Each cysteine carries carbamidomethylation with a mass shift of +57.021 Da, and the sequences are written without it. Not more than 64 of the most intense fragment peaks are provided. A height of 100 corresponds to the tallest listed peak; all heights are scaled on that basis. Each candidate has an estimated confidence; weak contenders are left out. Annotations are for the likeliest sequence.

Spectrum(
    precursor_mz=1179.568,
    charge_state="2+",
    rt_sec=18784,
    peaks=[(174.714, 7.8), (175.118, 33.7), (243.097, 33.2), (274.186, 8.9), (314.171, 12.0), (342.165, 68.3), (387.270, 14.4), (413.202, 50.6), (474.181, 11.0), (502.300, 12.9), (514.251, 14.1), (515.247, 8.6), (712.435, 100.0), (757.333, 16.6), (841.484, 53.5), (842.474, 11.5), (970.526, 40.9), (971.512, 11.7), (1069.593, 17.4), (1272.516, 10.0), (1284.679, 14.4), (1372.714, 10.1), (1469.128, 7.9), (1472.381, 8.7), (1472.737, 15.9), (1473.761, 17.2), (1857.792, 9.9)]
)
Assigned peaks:
- 175.12: y1
- 274.19: y2
- 387.27: y3
- 502.30: y4
- 712.44: y6
- 841.48: y7
- 970.53: y8
- 1069.59: y9
- 1284.68: y11
- 1472.74: y13
- 243.10: b2
- 342.17: b3
- 413.20: b4
- 514.25: b5
- 757.33: b7
- 1272.52: b12-NH3
- 314.17: a3
- 474.18: internal-TNEE
Leading candidate: [+42.0106]-AEVATNEETSNTVEEPLDLVR
Est. probability: 99%
Calculated monoisotopic mass: 2357.1234 Da | Matched intensity: 85% | Bond coverage: 15 of 20 | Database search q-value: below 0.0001 | Protein match: U6 snRNA-associated Sm-like protein LSm3 (LSM3, B3RUU9) | Location: 2-22 | Precursor neutral mass: 2357.121 Da | Residues the ladder does not order: A1-E2, N6-E7, T9-S10, N11-T12, P16-L17

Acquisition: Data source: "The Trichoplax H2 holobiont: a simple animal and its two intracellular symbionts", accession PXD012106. In terms of species, the sample is from Trichoplax sp. H2. Conditions of this sample: material: whole animals. Protease for the digest: trypsin. These are HCD spectra acquired on Q Exactive.